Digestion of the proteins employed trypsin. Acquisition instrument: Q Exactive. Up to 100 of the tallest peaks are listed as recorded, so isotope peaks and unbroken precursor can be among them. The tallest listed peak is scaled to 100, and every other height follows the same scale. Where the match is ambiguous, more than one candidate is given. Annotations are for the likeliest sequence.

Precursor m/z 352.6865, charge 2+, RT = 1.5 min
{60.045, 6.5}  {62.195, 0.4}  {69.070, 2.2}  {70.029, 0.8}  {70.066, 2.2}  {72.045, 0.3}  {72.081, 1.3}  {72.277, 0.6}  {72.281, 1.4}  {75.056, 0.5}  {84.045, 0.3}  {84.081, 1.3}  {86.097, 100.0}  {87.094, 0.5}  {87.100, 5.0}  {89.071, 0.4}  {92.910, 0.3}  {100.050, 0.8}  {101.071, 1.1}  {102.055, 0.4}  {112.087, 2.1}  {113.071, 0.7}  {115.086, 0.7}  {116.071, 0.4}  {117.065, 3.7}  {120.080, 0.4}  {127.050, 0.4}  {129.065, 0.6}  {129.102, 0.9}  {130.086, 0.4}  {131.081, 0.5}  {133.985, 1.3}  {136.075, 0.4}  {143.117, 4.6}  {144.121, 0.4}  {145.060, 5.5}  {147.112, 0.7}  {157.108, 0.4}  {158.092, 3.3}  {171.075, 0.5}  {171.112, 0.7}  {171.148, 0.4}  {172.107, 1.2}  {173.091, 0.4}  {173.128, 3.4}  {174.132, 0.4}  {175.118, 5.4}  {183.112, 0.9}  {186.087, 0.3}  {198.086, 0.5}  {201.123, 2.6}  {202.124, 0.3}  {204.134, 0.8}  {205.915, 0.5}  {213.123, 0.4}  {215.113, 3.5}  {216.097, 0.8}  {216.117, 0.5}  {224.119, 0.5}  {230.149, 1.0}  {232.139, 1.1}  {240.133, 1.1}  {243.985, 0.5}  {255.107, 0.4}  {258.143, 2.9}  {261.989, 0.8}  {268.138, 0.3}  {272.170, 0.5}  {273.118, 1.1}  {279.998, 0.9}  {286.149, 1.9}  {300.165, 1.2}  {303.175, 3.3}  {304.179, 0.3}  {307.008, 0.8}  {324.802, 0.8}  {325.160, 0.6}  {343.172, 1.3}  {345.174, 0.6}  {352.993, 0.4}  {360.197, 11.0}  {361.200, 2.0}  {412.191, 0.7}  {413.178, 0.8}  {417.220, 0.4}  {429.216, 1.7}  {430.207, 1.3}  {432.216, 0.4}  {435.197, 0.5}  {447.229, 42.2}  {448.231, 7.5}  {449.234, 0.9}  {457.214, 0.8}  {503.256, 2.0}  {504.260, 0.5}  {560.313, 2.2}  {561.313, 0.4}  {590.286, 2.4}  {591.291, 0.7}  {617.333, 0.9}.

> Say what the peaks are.
60.045 -> a1+; 86.097 -> L/I immonium; 87.100 -> L/I immonium iso1; 101.071 -> internal GA-CO; 112.087 -> R-NH3 immonium; 117.065 -> a2+; 127.050 -> b2-H2O+; 129.065 -> internal GA; 143.117 -> internal GI-CO; 144.121 -> internal GI-CO iso1; 145.060 -> b2+; 157.108 -> y1-H2O+; 158.092 -> y1-NH3+; 171.112 -> internal GI; 173.128 -> internal IS-CO; 174.132 -> internal IS-CO iso1; 175.118 -> y1+; 183.112 -> internal IS-H2O; 186.087 -> internal GAG; 198.086 -> internal SGA-H2O; 201.123 -> internal IS; 202.124 -> internal IS iso1; 215.113 -> y2-NH3+; 216.097 -> internal SGA; 216.117 -> y2-NH3+ iso1; 224.119 -> y5++; 230.149 -> a3+; 232.139 -> y2+; 240.133 -> b3-H2O+; 258.143 -> b3+; 273.118 -> internal SGAG; 286.149 -> y3-NH3+; 300.165 -> y7-H2O++; 303.175 -> y3+; 304.179 -> y3+ iso1; 343.172 -> y4-NH3+; 345.174 -> b4+; 360.197 -> y4+; 361.200 -> y4+ iso1; 429.216 -> y5-H2O+; 430.207 -> y5-NH3+; 447.229 -> y5+; 448.231 -> y5+ iso1; 449.234 -> y5+ iso2; 560.313 -> y6+; 561.313 -> y6+ iso1; 617.333 -> y7+

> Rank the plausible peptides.
SGISGAGR
Reliability: 99%

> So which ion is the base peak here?
Ion: L/I immonium. m/z: 86.097. Corresponds to the immonium ion of leucine or isoleucine.

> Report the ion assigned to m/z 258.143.
The ion observed at m/z 258.143 is b3+. It represents the first 3 residues (SGI), charge 1+.

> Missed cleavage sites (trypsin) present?
Count: 0.